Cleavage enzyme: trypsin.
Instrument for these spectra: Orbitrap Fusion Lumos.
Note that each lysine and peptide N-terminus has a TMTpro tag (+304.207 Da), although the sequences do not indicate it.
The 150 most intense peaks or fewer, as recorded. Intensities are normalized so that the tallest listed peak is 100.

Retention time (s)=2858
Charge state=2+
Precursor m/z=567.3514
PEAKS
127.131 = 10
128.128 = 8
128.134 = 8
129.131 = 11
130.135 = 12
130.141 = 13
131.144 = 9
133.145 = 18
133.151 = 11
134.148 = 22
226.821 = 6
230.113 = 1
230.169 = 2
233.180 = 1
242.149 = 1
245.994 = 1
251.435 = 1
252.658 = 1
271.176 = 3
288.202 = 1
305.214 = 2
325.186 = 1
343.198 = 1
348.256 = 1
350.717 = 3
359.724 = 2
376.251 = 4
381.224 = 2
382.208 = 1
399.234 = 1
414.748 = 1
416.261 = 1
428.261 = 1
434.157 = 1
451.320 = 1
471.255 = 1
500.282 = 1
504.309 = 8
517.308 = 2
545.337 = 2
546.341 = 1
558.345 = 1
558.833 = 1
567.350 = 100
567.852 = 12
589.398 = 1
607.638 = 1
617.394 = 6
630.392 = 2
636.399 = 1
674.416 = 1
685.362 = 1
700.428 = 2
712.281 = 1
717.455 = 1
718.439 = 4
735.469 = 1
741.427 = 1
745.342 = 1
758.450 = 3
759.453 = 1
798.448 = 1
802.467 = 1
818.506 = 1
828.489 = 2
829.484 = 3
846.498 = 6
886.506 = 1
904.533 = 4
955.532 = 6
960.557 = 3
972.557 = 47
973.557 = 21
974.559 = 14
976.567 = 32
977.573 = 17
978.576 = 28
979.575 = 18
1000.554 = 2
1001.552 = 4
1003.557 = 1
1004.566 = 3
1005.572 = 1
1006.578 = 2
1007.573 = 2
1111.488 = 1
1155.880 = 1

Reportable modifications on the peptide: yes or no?
No reportable modification.

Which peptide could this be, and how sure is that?
AQLTQIR
Conf.: near certain

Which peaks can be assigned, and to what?
* 127.131 = tag reporter
* 128.128 = tag reporter
* 128.134 = tag reporter
* 129.131 = tag reporter
* 130.135 = tag reporter
* 130.141 = tag reporter
* 131.144 = tag reporter
* 133.145 = tag reporter
* 133.151 = tag reporter
* 134.148 = tag reporter
* 271.176 = y2-NH3
* 288.202 = y2
* 305.214 = tag ion
* 325.186 = int QLT-H2O
* 343.198 = int QLT
* 348.256 = a1
* 376.251 = b1
* 399.234 = y3-NH3
* 416.261 = y3
* 471.255 = int QLTQ
* 500.282 = y4-NH3
* 504.309 = b2
* 517.308 = y4
* 558.345 = parent-H2O++
* 558.833 = parent-NH3++
* 567.350 = parent++
* 567.852 = parent++ iso1
* 589.398 = a3
* 617.394 = b3
* 630.392 = y5
* 700.428 = b4-H2O
* 718.439 = b4
* 741.427 = y6-NH3
* 758.450 = y6
* 759.453 = y6 iso1
* 818.506 = a5
* 828.489 = b5-H2O
* 846.498 = b5

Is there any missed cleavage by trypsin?
Missed sites: 0.